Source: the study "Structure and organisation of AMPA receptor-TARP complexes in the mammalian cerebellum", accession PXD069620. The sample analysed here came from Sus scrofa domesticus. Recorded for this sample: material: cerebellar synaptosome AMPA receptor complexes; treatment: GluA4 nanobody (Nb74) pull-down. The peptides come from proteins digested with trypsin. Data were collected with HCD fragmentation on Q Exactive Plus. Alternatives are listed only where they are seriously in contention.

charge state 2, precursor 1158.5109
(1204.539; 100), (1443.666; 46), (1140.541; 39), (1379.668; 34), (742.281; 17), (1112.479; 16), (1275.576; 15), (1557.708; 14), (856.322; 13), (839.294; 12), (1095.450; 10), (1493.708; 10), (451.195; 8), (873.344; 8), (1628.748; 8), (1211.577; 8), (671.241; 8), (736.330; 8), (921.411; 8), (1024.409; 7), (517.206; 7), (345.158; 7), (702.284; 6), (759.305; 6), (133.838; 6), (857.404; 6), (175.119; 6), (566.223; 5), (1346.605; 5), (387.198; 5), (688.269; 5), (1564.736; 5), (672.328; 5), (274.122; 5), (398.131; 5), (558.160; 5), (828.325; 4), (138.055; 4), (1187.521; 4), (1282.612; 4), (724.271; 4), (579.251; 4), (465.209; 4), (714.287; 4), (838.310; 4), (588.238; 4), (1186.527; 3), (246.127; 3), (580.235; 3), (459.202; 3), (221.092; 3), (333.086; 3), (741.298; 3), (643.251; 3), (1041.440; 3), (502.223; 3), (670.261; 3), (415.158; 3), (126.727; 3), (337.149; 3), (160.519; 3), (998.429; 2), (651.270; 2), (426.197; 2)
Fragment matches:
* 1204.539 = y10
* 1443.666 = y13
* 1140.541 = y10-CH4SO
* 1379.668 = y13-CH4SO
* 742.281 = b8-NH3
* 1112.479 = b12
* 1275.576 = y11
* 1557.708 = y14
* 856.322 = b9-NH3
* 1095.450 = b12-NH3
* 1493.708 = y14-CH4SO
* 451.195 = y3
* 873.344 = b9
* 1628.748 = y15
* 1211.577 = y11-CH4SO
* 671.241 = b7-NH3
* 736.330 = y6
* 921.411 = y8
* 1024.409 = b11-NH3
* 345.158 = C(+57.02)LA internal
* 759.305 = b8
* 857.404 = y8-CH4SO
* 175.119 = y1
* 566.223 = y4
* 1346.605 = y12
* 387.198 = y3-CH4SO
* 688.269 = b7
* 672.328 = y6-CH4SO
* 274.122 = C(+57.02)L internal
* 398.131 = b5-NH3
* 558.160 = b6-NH3
* 1187.521 = y10-NH3
* 1282.612 = y12-CH4SO
* 1186.527 = y10-H2O
* 246.127 = C(+57.02)L-CO internal
* 459.202 = C(+57.02)LAN internal
* 333.086 = GDC(+57.02) internal
* 741.298 = b8-H2O
* 1041.440 = b11
* 502.223 = y4-CH4SO
* 670.261 = b7-H2O
* 415.158 = b5
Best hit: GNAGDC(+57.02)LANPAAPWGQGIDM(+15.99)ER
Conf.: 99%
Precursor error: +0.6 ppm
Cleavages seen: 12 of 21